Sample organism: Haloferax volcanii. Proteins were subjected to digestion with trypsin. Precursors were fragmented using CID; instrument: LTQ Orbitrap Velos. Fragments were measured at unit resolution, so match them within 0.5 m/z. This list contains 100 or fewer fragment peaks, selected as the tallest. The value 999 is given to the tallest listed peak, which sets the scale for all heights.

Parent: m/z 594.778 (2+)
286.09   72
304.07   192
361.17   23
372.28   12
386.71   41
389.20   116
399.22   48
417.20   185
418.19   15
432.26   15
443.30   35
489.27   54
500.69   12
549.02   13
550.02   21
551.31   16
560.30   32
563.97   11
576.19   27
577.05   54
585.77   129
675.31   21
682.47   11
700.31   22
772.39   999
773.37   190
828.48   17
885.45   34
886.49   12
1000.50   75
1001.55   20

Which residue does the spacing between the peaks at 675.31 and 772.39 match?
Taking the difference yields 97.08, in agreement with proline (P), residue mass 97.05.

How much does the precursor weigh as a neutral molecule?
Using (m/z − 1.00728) × 2, the mass is 1187.541 Da.

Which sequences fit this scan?
#1 STDLPDAGAADR [firm, 99%]

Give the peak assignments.
286.09 [b3-H2O], 304.07 [b3], 361.17 [y3], 386.71 [y8²⁺], 389.20 [a4], 399.22 [b4-H2O], 417.20 [b4], 418.19 [b4 M+1], 432.26 [y4], 443.30 [y9²⁺], 489.27 [y5], 560.30 [y6], 585.77 [precursor-H2O²⁺], 675.31 [y7], 700.31 [b7], 772.39 [y8], 773.37 [y8 M+1], 828.48 [b9], 885.45 [y9], 886.49 [y9 M+1], 1000.50 [y10], 1001.55 [y10 M+1]

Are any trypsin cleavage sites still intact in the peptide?
Missed sites: 0.

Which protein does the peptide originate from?
MFS transporter (FQA18_07725, A0A558GBS4), residues 181 to 192 (other genes whose proteins hold it: 2).